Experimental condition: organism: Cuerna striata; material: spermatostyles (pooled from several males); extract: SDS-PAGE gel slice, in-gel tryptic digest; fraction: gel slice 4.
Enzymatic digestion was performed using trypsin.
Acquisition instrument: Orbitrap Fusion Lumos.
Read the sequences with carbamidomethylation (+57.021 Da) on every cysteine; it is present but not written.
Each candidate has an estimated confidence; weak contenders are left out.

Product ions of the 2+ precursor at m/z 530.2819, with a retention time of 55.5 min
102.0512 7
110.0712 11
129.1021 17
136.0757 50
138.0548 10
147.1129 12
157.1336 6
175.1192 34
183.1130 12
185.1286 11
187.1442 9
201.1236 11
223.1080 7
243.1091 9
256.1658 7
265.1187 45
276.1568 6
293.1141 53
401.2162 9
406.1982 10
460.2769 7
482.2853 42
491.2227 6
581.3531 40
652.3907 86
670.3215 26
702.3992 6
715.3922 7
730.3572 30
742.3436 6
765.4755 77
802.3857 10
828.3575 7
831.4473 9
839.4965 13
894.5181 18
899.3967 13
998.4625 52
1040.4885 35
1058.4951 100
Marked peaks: 147.1129 y(1) +K; 276.1568 y(2) +E; 460.2769 y(4) +AI; 702.3992 y(6) +EL; 831.4473 y(7) +E; 129.1021 y(1)-H2O; 201.1236 a(2)
Matches:
1. EVEELAIEK | 0.90
Chemical formula: C46H78N10O18
Monoisotopic mass: 1058.5496 Da
Error: -0.3 ppm
Matched intensity: 7%
Backbone bonds with an ion: 5 of 8
Protein: Uncharacterized protein (g.39440, A0A1B6FIY4)
Position in protein: 26-34
Neutral mass: 1058.549 Da
Probably mixed in: YEIAVGLHR, 2+, precursor 529.29. Ions: 175.1192 y(1); 293.1141 b(2); 406.1982 b(3); 482.2853 y(4); 581.3531 y(5); 652.3907 y(6); 765.4755 y(7); 894.5181 y(8)